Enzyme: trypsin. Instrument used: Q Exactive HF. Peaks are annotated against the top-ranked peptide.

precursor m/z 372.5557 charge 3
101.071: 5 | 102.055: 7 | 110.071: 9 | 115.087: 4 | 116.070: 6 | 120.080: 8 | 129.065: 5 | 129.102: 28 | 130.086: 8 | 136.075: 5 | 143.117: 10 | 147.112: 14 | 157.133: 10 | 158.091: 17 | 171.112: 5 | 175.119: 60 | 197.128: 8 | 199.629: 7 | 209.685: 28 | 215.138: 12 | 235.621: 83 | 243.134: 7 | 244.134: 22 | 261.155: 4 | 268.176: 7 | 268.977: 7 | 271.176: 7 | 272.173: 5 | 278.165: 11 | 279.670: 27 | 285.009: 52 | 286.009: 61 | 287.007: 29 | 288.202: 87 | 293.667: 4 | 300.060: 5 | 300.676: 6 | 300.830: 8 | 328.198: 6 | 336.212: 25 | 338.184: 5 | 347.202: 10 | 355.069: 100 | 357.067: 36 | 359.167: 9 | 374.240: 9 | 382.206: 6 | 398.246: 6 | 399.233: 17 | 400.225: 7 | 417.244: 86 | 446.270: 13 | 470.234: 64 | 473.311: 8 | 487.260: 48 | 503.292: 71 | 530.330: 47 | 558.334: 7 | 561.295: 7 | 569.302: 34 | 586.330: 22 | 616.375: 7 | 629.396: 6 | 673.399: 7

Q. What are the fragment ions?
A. 175.119 -> y1 | 288.202 -> y2 | 417.244 -> y3 | 530.330 -> y4 | 629.396 -> y5 | 487.260 -> b4 | 244.134 -> b4 2+ | 586.330 -> b5 | 293.667 -> b5 2+ | 158.091 -> y1-NH3 | 271.176 -> y2-NH3 | 399.233 -> y3-H2O | 268.176 -> b2-NH3 | 470.234 -> b4-NH3 | 235.621 -> b4-NH3 2+ | 569.302 -> b5-NH3 | 558.334 -> a5 | 215.138 -> internal LE-CO | 243.134 -> internal LE | 359.167 -> internal RSD | 102.055 -> imm(E)

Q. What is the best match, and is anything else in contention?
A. KRSDVLEIR
Probability: 0.99

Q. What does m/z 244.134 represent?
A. The ion b4 2+ gives the peak at m/z 244.134; it corresponds to the first 4 residues (KRSD), charge 2+.

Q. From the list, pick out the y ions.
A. y1, y2, y3, y4 and y5.

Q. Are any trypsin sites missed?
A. Yes; the enzyme missed 2, after K1 and R2.

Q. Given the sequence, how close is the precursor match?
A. The computed m/z is 372.5559; the error is therefore -0.5 ppm.